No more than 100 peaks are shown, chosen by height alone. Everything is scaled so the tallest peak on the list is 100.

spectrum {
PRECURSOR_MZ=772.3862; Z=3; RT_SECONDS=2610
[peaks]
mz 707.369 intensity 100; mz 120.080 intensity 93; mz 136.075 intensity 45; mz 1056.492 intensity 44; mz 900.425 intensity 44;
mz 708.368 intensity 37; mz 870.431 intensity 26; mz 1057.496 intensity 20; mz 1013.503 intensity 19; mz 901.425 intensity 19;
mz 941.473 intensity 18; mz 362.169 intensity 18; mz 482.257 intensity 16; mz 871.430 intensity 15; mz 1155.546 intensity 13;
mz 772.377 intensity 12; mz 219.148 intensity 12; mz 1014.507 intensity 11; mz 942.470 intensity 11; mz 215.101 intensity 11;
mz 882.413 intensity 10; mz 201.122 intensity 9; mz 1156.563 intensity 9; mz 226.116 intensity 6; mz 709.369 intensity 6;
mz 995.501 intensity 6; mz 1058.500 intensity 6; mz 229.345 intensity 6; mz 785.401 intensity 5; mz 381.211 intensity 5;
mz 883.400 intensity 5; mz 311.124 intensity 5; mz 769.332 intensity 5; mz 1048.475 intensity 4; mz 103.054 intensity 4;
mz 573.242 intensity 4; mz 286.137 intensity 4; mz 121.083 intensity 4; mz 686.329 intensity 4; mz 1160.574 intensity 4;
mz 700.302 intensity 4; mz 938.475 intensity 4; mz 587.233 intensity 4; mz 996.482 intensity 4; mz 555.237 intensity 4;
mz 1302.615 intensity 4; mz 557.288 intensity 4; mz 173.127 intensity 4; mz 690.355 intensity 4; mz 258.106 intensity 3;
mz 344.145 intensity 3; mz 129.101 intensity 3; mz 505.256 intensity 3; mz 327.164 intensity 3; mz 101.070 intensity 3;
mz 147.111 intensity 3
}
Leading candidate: ISLDQEVDIFVDAYPQTSFK - high, 99%
Modified residues: none; Elemental formula: C106H159N23O35; Calculated mass: 2314.1369 Da; Error: -0.1 ppm; Explained intensity: 90%; Bond coverage: 14 of 19; Stretches of unproven order: I1-S2, L3-Q5, P15-Q16, S18-F19
Ions assigned: 101.070 = imm Q; 120.080 = imm F; 121.083 = imm F iso1; 129.101 = y1-H2O; 136.075 = imm Y; 147.111 = y1; 173.127 = a2; 201.122 = b2; 215.101 = VD internal; 226.116 = PQ internal; 258.106 = QE internal; 286.137 = VDA internal; 327.164 = PQT internal; 344.145 = EVD internal; 362.169 = FVD internal; 381.211 = y3; 482.257 = y4; 557.288 = b5; 686.329 = b6; 707.369 = y6; 708.368 = y6 iso1; 709.369 = y6 iso2; 772.377 = p^3; 785.401 = b7; 870.431 = y7; 871.430 = y7 iso1; 882.413 = b8-H2O; 883.400 = b8-NH3; 900.425 = b8; 901.425 = b8 iso1; 941.473 = y8; 942.470 = y8 iso1; 995.501 = b9-H2O; 996.482 = b9-NH3; 1013.503 = b9; 1014.507 = b9 iso1; 1056.492 = y9; 1057.496 = y9 iso1; 1058.500 = y9 iso2; 1155.546 = y10; 1160.574 = b10; 1302.615 = y11

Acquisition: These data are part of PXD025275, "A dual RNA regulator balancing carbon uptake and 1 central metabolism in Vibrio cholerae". Biological source: Vibrio cholerae O1 biovar El Tor str. N16961. Sample conditions: material: cell lysate immunoprecipitate; genotype: wild type with empty vector control; treatment: anti-FLAG pull-down; medium: LB; time: mid-log phase. Digest: trypsin. The spectra come from Q Exactive Plus, and fragmentation was by HCD.